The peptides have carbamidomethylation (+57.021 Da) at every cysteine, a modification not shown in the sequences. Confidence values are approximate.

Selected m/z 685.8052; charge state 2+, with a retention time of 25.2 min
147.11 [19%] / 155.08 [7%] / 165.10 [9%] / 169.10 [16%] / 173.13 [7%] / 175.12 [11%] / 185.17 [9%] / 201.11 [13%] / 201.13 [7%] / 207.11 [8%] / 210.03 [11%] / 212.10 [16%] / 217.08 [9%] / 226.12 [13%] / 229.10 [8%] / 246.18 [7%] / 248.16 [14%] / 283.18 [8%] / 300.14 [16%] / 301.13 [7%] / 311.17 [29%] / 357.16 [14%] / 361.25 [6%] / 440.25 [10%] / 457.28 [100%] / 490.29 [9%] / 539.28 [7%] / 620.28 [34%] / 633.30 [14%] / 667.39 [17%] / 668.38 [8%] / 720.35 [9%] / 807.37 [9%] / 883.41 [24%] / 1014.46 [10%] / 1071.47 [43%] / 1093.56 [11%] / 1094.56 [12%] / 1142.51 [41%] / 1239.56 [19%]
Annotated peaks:
  147.11 y(1)
  169.10 int. PA
  201.11 a(2)
  226.12 int. PAG
  229.10 b(2)
  248.16 y(2)
  300.14 b(3)
  357.16 b(4)
  361.25 y(3)
  490.29 y(4)
  620.28 y(11)(2+)
  720.35 y(6)
  883.41 y(7)
  1014.46 y(8)
  1071.47 y(9)
  1142.51 y(10)
  1239.56 y(11)
Best candidate: MPAGMYDDELTK - 99%
Molecular formula: C58H91N13O21S2 | Precursor mass error: +4.7 ppm | Bond coverage: 10 of 11 | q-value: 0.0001 | Precursor neutral mass: 1369.596 Da

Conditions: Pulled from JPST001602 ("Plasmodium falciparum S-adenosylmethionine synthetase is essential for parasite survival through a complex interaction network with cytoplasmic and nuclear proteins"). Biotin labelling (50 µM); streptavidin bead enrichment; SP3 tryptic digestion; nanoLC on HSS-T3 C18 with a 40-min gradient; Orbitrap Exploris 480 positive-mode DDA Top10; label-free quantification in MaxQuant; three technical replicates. The sample: organism: Plasmodium falciparum; strain: NF54; extract: streptavidin pull-down of biotinylated proteins; method: nanoLC-MS/MS Orbitrap Exploris 480 DDA positive mode. Enzyme: trypsin. The experiment used HCD for fragmentation.